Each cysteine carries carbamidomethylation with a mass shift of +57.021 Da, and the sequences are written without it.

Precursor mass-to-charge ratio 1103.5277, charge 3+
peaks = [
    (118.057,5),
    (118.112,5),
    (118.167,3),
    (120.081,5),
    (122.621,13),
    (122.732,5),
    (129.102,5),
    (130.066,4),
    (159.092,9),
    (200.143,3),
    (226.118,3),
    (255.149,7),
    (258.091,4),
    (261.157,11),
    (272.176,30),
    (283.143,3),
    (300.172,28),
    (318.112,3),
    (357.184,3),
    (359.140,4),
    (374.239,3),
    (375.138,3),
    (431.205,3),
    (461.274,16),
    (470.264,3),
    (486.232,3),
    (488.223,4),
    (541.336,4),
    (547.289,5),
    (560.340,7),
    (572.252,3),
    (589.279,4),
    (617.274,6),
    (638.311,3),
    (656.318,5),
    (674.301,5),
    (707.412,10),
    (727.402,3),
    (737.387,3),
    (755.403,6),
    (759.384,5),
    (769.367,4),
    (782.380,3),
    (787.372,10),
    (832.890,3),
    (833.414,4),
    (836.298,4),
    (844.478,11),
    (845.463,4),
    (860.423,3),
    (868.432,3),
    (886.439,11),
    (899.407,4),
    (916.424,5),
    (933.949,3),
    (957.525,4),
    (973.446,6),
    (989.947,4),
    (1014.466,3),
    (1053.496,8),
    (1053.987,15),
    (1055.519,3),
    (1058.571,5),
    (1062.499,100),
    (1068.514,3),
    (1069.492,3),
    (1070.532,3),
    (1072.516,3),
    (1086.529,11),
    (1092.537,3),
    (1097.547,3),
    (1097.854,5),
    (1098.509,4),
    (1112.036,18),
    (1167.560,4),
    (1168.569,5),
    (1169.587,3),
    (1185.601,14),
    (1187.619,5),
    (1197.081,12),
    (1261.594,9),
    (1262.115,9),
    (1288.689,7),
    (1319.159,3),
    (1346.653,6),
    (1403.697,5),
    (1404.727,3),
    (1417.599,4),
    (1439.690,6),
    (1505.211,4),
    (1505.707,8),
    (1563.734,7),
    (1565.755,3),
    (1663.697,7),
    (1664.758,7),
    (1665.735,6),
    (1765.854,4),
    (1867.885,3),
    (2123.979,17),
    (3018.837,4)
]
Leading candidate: WLMGEGLEGLVPCTTTCDTETLHFVSINK 99%
Modified residues: only the fixed ones
Theoretical neutral mass: 3307.5563 Da
Error: +1.5 ppm
Explained intensity: 68%
Cleavages seen: 22 of 28
Observed mass: 3307.561 Da
Stretches of unproven order: W1-L2, P12-C13, T19-L22, N28-K29
Assigned peaks: [(261.16, "y2"), (374.24, "y3"), (461.27, "y4"), (560.34, "y5"), (707.41, "y6"), (844.48, "y7"), (1288.69, "y11"), (1403.70, "y12"), (1563.73, "y13"), (782.38, "y13 2+"), (832.89, "y14 2+"), (1765.85, "y15"), (933.95, "y16 2+"), (2123.98, "y18"), (1062.50, "y18 2+"), (1112.04, "y19 2+"), (1168.57, "y20 2+"), (1197.08, "y21 2+"), (1261.59, "y22 2+"), (1346.65, "y24 2+"), (1439.69, "y26 2+"), (1505.21, "y27 2+"), (300.17, "b2"), (431.21, "b3"), (488.22, "b4"), (617.27, "b5"), (674.30, "b6"), (787.37, "b7"), (916.42, "b8"), (973.45, "b9"), (1086.53, "b10"), (1185.60, "b11"), (129.10, "y1-H2O"), (1053.50, "y18-H2O 2+"), (1053.99, "y18-NH3 2+"), (769.37, "b7-H2O"), (1068.51, "b10-H2O"), (272.18, "a2"), (589.28, "a5"), (759.38, "a7"), (1097.85, "precursor-NH3 3+"), (258.09, "internal-PC"), (318.11, "internal-MGE"), (359.14, "internal-PCT"), (120.08, "imm(F)"), (159.09, "imm(W)"), (1505.71, "y27 2+ isotope")]

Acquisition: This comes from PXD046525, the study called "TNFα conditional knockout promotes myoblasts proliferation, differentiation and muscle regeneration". Organism(s): Mus musculus. The study asks how loss of TNFα in muscle affects myoblast differentiation and which proteins in the TNFα pathway change. Primary myoblasts from floxed control and TNFα conditional knockout mice were differentiated for 2 days, and their nuclear and cytoplasmic proteins were profiled separately. The proteins had been digested by trypsin. Instrument: Orbitrap Exploris 480 (fragmentation by HCD).